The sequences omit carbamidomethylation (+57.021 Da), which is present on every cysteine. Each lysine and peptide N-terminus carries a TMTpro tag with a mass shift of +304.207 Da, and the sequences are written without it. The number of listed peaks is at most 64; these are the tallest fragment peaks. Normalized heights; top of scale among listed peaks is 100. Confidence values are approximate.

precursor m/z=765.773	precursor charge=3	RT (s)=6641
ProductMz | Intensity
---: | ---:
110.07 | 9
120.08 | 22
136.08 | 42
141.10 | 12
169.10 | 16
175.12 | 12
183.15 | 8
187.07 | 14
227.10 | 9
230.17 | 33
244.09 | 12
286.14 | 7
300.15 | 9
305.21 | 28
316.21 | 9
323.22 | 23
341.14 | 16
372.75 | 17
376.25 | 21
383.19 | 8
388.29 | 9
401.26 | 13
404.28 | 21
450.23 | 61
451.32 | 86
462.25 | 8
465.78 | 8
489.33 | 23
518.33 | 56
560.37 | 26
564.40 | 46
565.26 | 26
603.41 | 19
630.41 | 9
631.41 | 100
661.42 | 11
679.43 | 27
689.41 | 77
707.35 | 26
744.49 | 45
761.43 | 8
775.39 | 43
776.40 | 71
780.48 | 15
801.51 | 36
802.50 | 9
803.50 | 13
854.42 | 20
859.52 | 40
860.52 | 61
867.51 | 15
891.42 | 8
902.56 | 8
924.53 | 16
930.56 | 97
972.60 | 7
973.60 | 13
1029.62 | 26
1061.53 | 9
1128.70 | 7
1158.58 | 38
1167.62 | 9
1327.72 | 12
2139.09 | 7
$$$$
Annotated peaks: 451.32 is y1 +K | 564.40 is y2 +L | 679.43 is y3 +D | 780.48 is y4 +T | 867.51 is y5 +S | 924.53 is y6 +G | 1167.62 is y8 +DQ | 404.28 is b1 +V | 518.33 is b2 +N | 631.41 is b3 +I | 744.49 is b4 +I | 801.51 is b5 +G | 930.56 is b6 +E | 1029.62 is b7 +V | 1128.70 is b8 +V | 661.42 is y3-18 | 603.41 is a3 | 902.56 is a6 | 286.14 is int GEV | 300.15 is int IGE | 305.21 is whole tag
Putative peptide: VNIIGEVVDQGSTDLK - near certain, 99%
Calculated mass: 2294.2979 Da; Matched intensity: 43%; Protein: Gamma-adducin (Add3, Q9QYB5); Position in protein: 192-207; Taxon: Mus musculus; Precursor neutral mass: 2294.297 Da; Residues whose order the peaks leave open: D9-Q10
Further peaks fit a co-eluting peptide: AIAELGIYPAVDPLDSTSR (3+), giving 175.12 is y1 | 450.23 is y4 | 489.33 is b2 | 560.37 is b3 | 565.26 is y5 | 689.41 is b4 | 775.39 is y7 | 802.50 is b5 | 859.52 is b6 | 972.60 is b7

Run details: The sample was obtained from Mus musculus. The sample: material: chondrocytes; extract: total protein (unenriched); fraction: 05. Protein cleavage by trypsin. Which instrument? Orbitrap Fusion Lumos.